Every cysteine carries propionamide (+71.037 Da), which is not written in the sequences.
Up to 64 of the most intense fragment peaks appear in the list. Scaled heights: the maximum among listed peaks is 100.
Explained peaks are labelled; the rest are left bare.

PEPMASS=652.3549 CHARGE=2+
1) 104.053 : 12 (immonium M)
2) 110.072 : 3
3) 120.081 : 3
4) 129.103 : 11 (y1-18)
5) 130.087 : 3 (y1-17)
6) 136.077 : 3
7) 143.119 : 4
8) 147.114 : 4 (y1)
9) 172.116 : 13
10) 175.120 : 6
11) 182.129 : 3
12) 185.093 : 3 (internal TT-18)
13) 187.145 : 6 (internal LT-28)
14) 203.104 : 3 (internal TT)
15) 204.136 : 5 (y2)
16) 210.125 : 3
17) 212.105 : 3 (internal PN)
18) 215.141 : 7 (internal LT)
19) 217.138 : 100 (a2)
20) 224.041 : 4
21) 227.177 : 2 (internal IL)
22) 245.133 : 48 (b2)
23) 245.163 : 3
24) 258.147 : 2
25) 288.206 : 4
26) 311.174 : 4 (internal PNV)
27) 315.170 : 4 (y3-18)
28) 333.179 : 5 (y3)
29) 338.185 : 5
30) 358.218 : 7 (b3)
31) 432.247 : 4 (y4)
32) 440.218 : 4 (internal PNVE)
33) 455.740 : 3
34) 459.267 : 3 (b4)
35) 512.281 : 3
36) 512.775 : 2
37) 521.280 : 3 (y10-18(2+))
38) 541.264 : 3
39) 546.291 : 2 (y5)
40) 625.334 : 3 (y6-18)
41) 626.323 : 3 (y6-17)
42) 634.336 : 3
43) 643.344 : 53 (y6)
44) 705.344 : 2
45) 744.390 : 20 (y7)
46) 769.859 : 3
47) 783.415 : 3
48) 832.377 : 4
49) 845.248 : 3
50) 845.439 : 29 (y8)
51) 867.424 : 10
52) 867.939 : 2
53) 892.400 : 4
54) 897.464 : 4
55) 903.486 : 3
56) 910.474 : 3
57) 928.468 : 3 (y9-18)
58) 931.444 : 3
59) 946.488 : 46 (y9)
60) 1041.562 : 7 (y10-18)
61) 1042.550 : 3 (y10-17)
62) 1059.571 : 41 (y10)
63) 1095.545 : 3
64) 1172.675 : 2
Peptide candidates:
1. MILTTTPNVEGK (99%)
PTMs: none | Calculated mass: 1302.6853 Da | Protein: UPF0145 protein SAMN02745219_00962 (SAMN02745219_00962, A0A1M6DLC1) | Position in protein: 1-12 | Measured neutral mass: 1302.695 Da | Order taken from the database: M1-I2

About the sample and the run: The sample originates from Desulfofundulus sp. TPOSR. Experimental condition: strain: TPOSR (DSM 110707); genome: GCF_011393055.1; material: cells; treatment: lactate (20 mM) as electron donor; time: mid-exponential phase. The protease used was trypsin. Instrument: Orbitrap Exploris 480, HCD.